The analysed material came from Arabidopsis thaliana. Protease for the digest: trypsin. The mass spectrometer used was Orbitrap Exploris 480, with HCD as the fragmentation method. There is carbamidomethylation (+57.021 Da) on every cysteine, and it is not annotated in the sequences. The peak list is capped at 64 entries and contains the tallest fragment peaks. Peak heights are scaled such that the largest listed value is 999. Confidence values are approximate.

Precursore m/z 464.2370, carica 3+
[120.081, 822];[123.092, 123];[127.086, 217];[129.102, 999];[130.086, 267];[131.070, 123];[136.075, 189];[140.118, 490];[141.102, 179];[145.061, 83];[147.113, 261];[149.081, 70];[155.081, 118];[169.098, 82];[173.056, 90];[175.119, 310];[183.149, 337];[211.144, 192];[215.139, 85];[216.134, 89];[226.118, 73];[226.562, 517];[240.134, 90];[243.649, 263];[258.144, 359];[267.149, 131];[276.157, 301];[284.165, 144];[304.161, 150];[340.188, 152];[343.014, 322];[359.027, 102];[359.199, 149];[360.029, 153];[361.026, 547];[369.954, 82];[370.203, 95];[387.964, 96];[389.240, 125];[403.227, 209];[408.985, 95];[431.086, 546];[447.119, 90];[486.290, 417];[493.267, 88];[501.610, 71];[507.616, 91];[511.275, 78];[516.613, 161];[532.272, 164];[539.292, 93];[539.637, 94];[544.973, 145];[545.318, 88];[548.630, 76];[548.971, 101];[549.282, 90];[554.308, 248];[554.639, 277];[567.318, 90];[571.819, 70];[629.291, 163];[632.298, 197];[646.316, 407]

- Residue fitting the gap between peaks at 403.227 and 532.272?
  The spacing comes out at 129.045. That corresponds to glutamate (E), residue mass 129.043.

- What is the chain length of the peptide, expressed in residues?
  12 residues in total.

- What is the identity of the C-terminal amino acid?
  That is arginine (R).

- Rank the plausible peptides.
  GPSKDFINEVER - very strong, 99%

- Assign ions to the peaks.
  imm F at 120.081 | a2 at 127.086 | b2 at 155.081 | y1 at 175.119 | y2 at 304.161 | b4 at 370.203 | y3 at 403.227 | y4 at 532.272 | y5-NH3 at 629.291 | b6 at 632.298 | y5 at 646.316

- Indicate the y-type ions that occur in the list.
  y1, y2, y3, y4 and y5.

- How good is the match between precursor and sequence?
  Calc. m/z 464.2369, error +0.2 ppm.

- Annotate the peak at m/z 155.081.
  m/z 155.081 is b2: the first 2 residues (GP), charge 1+.